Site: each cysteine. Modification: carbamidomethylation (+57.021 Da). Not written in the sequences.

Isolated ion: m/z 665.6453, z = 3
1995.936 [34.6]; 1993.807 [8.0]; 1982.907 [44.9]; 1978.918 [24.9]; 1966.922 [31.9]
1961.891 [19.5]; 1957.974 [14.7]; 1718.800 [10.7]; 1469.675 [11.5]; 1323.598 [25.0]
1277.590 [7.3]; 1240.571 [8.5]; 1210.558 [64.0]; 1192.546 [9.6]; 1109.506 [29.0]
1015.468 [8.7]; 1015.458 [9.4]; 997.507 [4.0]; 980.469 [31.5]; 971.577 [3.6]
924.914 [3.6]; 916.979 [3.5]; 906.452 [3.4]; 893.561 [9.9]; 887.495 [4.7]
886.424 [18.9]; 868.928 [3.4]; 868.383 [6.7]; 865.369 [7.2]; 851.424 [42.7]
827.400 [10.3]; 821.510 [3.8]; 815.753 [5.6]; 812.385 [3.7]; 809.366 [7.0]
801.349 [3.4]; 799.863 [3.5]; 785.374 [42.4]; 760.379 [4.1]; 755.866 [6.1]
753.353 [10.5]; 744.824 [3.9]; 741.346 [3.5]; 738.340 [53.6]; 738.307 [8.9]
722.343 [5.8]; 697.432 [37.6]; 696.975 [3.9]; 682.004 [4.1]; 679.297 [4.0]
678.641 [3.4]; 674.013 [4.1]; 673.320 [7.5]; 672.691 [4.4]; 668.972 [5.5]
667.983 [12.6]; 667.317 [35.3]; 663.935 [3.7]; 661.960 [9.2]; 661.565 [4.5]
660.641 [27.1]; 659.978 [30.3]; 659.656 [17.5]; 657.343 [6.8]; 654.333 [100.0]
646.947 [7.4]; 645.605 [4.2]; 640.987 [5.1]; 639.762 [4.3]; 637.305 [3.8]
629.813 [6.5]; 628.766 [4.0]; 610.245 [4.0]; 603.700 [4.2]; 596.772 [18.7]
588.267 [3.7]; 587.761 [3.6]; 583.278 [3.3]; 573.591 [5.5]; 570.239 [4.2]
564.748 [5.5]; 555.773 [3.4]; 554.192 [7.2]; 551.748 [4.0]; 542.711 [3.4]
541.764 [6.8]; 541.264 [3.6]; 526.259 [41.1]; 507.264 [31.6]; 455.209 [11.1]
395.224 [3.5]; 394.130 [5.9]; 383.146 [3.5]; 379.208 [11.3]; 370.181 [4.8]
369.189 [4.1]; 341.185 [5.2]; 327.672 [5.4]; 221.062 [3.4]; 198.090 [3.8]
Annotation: y3 (379.208); y4 (507.264); y5 (654.333); y5++ (327.672); y6 (785.374); y7 (886.424); y8 (1015.468); y12 (1469.675); b5 (526.259); b7 (738.340); b8 (851.424); b9 (980.469); b10 (1109.506); b11 (1210.558); y5-NH3 (637.305); y10-NH3 (1240.571); y15-NH3++ (868.383); y16-H2O++ (924.914); b11-H2O (1192.546); b11-H2O++ (596.772); b12-H2O (1323.598); b14-H2O++ (799.863); prec-NH3+++ (659.978)
Best hit: KNPADPDLEETMFQFGR, very high
Calculated monoisotopic mass: 1993.9204 Da
Precursor error: -3.2 ppm
Share of listed intensity explained: 48%
Bonds covered: 9 of 16
Precursor neutral mass: 1993.914 Da

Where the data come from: Organism(s): Akkermansia muciniphila ATCC BAA-835. The sample: strain: ATCC BAA-835; treatment: monoculture; medium: BHI base medium; material: cell pellet; time: 24 h. Proteins were cut into peptides with trypsin. Run on timsTOF Pro.